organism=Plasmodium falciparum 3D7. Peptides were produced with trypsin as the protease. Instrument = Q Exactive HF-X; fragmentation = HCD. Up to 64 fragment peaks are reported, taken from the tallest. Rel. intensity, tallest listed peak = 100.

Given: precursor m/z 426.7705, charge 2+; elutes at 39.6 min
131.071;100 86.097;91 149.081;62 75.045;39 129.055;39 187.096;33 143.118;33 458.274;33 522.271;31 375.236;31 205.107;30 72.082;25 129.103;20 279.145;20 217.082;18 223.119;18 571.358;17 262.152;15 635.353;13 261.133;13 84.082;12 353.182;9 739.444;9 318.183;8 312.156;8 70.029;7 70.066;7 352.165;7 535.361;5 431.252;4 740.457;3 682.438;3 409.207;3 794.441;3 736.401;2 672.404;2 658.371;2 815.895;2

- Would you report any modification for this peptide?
  Negative.

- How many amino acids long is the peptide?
  7 amino acid residues.

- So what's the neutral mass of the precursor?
  Taking the proton mass 1.00728 off the m/z and then multiplying by 2 gives 851.526 Da.

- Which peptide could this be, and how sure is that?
  LGFFIKK
Posterior probability: 90%

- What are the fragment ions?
  86.097: imm. L/I, 143.118: a2, 129.103: y1-H2O, 84.082: imm. K-NH3, 739.444: y6, 318.183: b3, 535.361: y4, 682.438: y5
Likely co-fragmented peptide: DTLM(+15.99)ISR (2+), giving 217.082: b2, 262.152: y2, 375.236: y3, 522.271: y4, 635.353: y5, 736.401: y6